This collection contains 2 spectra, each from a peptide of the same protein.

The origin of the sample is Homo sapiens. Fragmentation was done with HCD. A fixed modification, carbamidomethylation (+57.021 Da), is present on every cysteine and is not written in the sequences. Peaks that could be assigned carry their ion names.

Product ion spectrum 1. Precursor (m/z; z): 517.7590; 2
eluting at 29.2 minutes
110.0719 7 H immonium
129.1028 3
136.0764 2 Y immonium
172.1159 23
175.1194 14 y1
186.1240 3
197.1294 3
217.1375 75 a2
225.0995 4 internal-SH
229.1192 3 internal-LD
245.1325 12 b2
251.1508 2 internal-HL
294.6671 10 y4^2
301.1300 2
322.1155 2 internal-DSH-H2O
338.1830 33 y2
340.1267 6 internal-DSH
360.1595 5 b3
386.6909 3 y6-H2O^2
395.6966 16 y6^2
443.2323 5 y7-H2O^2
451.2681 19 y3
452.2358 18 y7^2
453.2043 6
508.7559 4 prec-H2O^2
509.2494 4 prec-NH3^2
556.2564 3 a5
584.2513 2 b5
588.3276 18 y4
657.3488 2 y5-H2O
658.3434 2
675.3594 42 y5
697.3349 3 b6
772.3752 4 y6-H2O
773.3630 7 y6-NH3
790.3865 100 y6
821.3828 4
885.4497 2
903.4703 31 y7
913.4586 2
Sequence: MLDSHLYR - almost certain, 99%

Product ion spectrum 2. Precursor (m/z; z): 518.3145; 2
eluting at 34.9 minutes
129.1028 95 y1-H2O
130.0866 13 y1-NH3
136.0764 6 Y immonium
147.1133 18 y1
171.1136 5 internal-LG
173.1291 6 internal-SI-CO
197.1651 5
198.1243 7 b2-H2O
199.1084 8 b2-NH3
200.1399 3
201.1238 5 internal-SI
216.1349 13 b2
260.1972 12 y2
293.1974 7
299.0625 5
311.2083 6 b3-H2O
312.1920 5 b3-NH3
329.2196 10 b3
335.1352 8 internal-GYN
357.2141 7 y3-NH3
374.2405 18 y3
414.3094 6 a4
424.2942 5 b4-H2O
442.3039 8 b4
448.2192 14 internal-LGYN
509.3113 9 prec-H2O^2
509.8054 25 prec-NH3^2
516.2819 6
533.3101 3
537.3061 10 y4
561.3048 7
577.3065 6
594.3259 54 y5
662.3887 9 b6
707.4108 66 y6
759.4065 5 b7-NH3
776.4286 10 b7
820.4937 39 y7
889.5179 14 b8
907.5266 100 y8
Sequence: KSILGYNLK - almost certain, 99%

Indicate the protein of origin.
Galactosylceramide sulfotransferase (GAL3ST1, Q99999).

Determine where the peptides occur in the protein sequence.
MLDSHLYR (302-309), KSILGYNLK (371-379).

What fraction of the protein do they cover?
Covered residues: 17/423 (4%).